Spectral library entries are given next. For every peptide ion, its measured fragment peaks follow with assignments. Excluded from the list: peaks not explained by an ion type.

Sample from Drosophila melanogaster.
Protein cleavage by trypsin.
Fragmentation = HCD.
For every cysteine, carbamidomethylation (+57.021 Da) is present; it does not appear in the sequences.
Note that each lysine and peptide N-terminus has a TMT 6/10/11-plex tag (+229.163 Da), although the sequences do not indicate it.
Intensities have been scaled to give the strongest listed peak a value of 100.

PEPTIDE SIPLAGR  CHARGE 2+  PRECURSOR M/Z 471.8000
112.087  34 immonium R-NH3
157.109  9 y1-H2O
158.093  36 y1-NH3
175.119  99 y1
215.114  8 y2-NH3
230.171  100 whole tag
242.150  7 internal LAG
282.182  7 internal PLA
286.152  10 y3-NH3
289.208  8 a1
303.178  6 y3
317.203  28 b1
339.203  5 internal PLAG
402.292  17 a2
412.276  8 b2-H2O
430.287  59 b2
462.796  9 parent-H2O(2+)
496.288  14 y5-NH3
513.316  23 y5
612.429  11 a4
640.425  20 b4
711.462  6 b5
Est. probability: 0.95